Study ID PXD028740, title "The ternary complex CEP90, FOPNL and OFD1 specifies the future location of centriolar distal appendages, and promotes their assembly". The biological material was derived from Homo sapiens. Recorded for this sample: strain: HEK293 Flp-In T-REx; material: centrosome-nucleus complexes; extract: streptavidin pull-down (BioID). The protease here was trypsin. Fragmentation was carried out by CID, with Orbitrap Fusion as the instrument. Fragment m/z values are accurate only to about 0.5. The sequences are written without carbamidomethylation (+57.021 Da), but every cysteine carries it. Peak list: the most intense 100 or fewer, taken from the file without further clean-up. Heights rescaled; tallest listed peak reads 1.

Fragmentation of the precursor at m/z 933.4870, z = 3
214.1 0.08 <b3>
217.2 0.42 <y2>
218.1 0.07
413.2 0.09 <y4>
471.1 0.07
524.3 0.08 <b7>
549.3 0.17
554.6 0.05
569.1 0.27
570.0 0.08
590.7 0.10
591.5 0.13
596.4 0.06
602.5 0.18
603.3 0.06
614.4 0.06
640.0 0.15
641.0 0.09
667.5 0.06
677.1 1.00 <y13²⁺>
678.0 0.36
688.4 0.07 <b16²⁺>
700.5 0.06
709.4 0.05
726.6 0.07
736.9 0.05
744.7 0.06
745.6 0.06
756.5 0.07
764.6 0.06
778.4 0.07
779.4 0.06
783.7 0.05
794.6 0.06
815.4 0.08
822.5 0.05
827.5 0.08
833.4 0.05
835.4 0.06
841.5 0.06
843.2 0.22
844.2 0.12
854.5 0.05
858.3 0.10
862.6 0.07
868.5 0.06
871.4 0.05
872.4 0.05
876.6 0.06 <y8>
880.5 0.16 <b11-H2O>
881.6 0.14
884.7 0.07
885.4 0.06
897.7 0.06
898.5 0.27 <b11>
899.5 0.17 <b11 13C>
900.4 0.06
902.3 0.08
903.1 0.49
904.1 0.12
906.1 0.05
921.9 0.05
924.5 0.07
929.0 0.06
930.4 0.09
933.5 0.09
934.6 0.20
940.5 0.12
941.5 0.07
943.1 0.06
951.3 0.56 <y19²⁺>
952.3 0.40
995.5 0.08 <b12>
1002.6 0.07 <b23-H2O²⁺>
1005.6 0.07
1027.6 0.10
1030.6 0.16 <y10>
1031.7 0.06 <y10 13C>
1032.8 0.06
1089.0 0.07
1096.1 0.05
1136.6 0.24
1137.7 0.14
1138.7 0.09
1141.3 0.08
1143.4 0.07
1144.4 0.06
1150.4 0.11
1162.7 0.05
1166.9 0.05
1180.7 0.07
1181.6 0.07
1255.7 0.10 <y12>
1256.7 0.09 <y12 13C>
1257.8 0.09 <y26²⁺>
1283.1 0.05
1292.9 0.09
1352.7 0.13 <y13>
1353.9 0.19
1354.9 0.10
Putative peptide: AAAAPAATTATPPPEGAPPQPGVHNLPVPT
Probability correct: 0.90
Calculated mass: 2797.4399 Da
Error: -0.3 ppm
Matched intensity: 32%
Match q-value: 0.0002
Protein's organism: Homo sapiens
Observed mass: 2797.439 Da